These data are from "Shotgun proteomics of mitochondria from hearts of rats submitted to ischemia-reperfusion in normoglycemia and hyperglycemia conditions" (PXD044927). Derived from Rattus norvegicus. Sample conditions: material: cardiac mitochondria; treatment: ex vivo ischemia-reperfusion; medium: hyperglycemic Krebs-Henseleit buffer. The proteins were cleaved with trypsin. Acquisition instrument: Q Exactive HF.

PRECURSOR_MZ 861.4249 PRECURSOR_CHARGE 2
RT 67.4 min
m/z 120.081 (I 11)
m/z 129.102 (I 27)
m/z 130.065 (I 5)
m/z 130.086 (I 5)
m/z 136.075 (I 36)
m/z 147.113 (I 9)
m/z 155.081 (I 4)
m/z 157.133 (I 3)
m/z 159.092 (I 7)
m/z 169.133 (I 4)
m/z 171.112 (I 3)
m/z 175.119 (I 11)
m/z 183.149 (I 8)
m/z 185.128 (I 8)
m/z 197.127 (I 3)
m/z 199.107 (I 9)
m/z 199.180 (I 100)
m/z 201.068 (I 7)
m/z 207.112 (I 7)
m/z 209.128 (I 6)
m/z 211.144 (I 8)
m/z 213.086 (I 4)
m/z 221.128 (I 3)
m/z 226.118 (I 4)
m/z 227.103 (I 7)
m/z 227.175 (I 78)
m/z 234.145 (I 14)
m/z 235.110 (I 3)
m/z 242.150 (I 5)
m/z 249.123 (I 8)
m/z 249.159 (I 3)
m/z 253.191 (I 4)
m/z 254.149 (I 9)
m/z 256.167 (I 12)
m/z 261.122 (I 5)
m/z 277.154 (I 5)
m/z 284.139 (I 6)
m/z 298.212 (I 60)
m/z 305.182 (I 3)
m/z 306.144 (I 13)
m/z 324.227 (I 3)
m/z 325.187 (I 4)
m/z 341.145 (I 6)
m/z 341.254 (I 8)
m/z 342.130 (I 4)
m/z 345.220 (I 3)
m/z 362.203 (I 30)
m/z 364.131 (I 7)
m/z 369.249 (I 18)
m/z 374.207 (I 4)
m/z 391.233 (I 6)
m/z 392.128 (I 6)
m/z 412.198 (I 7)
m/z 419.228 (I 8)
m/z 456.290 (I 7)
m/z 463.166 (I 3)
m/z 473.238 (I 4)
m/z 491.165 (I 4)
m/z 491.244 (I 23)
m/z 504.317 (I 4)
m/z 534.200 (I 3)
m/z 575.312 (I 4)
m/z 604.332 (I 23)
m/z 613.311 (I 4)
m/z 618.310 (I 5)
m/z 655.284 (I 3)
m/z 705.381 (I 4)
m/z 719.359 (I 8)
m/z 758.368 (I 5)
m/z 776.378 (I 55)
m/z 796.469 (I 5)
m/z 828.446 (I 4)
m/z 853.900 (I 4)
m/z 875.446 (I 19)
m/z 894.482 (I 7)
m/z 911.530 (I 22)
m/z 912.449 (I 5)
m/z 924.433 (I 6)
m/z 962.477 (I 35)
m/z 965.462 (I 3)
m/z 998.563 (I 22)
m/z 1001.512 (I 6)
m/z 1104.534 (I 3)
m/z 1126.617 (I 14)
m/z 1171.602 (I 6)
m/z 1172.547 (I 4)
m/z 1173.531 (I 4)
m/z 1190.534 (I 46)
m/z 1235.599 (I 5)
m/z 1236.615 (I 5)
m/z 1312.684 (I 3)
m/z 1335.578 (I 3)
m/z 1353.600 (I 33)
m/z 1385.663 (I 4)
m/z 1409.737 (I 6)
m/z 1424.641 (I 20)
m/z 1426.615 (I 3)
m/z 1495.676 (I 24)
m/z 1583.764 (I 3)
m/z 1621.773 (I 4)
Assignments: 147.113: y1 +K; 234.145: y2 +S; 305.182: y3 +A; 362.203: y4 +G; 491.244: y5 +E; 604.332: y6 +I; 719.359: y7 +D; 776.378: y8 +G; 875.446: y9 +V; 962.477: y10 +S; 1190.534: y11 +C[Nethylmaleimide]; 1353.600: y12 +Y; 1424.641: y13 +A; 1495.676: y14 +A; 227.175: b2 +LI; 298.212: b3 +A; 369.249: b4 +A; 129.102: y1-H2O; 130.086: y1-NH3; 473.238: y5-H2O; 758.368: y8-H2O; 1335.578: y12-H2O; 199.180: a2; 341.254: a4; 157.133: IA-CO internal; 185.128: IA internal; 207.112: AY-CO internal; 235.110: AY internal; 256.167: IAA internal; 306.144: AAY internal; 364.131: YC[Nethylmaleimide]-CO internal; 392.128: YC[Nethylmaleimide] internal; 419.228: IAAY internal; 463.166: AYC[Nethylmaleimide] internal; 534.200: AAYC[Nethylmaleimide] internal; 136.075: immonium Y
Leading candidate: LIAAYC[Nethylmaleimide]SVGDIEGASK
Match confidence: confident, 99%
Elemental formula: C75H120N18O26S
Precursor mass error: +0.6 ppm
Bonds covered: 14 of 15
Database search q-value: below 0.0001
Source protein: Leucine-rich PPR motif-containing protein, mitochondrial (Lrpprc, Q5SGE0)
Location: 202-217